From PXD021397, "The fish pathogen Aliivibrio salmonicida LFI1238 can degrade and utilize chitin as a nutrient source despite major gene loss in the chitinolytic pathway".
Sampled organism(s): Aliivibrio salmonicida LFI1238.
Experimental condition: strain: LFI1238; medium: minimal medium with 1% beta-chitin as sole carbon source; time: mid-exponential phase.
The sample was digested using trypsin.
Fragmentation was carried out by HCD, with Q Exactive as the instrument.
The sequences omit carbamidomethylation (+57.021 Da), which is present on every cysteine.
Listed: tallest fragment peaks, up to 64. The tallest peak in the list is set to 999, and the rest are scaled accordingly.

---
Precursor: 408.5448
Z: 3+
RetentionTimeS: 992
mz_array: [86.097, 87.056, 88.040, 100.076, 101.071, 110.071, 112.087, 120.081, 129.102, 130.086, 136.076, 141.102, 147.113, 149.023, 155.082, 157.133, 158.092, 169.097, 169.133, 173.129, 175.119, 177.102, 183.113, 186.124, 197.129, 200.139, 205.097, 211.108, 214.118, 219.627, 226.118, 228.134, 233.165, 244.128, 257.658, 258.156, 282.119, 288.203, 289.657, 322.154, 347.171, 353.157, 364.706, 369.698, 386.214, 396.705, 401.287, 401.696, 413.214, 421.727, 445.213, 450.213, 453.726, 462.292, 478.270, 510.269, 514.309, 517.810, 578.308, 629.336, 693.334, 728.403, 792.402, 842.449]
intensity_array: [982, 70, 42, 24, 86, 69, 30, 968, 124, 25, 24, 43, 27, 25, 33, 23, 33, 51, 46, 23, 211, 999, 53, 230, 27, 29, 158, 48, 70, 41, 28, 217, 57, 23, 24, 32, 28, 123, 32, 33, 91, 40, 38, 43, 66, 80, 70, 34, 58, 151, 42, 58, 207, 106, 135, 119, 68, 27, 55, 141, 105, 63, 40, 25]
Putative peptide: GFINVDKQM(+15.99)R
How sure: 99%
Close rivals: none
Modified residues: oxidation on M9; Elemental formula: C52H86N16O16S; Backbone bonds with an ion: 8 of 9; Protein's organism: Aliivibrio salmonicida; Measured neutral mass: 1222.613 Da
Interpreted peaks: y1 175.119; y2 322.154; y3 450.213; y4 578.308; y4²⁺ 289.657; y5 693.334; y5²⁺ 347.171; y6 792.402; y6²⁺ 396.705; y7²⁺ 453.726; y8²⁺ 510.269; b2 205.097; y1-NH3 158.092; y2-CH4SO 258.156; y3-CH4SO 386.214; y4-CH4SO 514.309; y4-CH4SO²⁺ 257.658; y5-CH4SO 629.336; y6-CH4SO 728.403; y6-CH4SO²⁺ 364.706; y7-CH4SO 842.449; y7-CH4SO²⁺ 421.727; y7-NH3²⁺ 445.213; y8-CH4SO²⁺ 478.270; a2 177.102; int. NV-CO 186.124; int. IN-CO 200.139; int. NV 214.118; int. IN 228.134; int. DK 244.128; imm(L/I) 86.097; imm(N) 87.056; imm(D) 88.040; imm(Q) 101.071; imm(R-NH3) 112.087; imm(F) 120.081